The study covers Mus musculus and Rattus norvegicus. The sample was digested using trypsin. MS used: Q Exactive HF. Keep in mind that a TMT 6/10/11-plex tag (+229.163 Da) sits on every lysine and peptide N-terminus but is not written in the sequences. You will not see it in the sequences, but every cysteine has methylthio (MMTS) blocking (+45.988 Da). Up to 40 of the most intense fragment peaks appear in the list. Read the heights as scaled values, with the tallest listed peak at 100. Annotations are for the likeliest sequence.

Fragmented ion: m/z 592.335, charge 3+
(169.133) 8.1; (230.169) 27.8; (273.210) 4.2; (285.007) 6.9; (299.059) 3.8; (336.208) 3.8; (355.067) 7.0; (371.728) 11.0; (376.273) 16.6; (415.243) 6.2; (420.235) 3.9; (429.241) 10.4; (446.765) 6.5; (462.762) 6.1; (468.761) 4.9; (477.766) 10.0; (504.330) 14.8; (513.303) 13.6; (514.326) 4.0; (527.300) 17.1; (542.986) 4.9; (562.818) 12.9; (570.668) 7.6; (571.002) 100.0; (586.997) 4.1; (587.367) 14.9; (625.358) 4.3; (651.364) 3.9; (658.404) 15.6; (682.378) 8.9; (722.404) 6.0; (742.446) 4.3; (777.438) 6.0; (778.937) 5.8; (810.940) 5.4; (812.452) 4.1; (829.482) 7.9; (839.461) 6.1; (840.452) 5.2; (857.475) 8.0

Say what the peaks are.
whole tag 230.169, a1+ 273.210, y1+ 376.273, b7-H2O++ 420.235, b7++ 429.241, b8-H2O++ 468.761, b8++ 477.766, y2+ 504.330, b3+ 514.326, b9++ 527.300, b10++ 562.818, prec-CH4SO+++ 571.002, y3-CH4SO+ 587.367, b4-NH3+ 625.358, y3+ 651.364, y4-CH4SO+ 658.404, b5-NH3+ 682.378, y4+ 722.404, a7+ 829.482, b7-H2O+ 839.461, b7-NH3+ 840.452, b7+ 857.475

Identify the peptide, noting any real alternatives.
ARGQGASPVAM(ox)QK
Certainty: very strong

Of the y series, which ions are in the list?
y1, y2, y3 and y4.

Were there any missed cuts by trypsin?
1 found, after R2.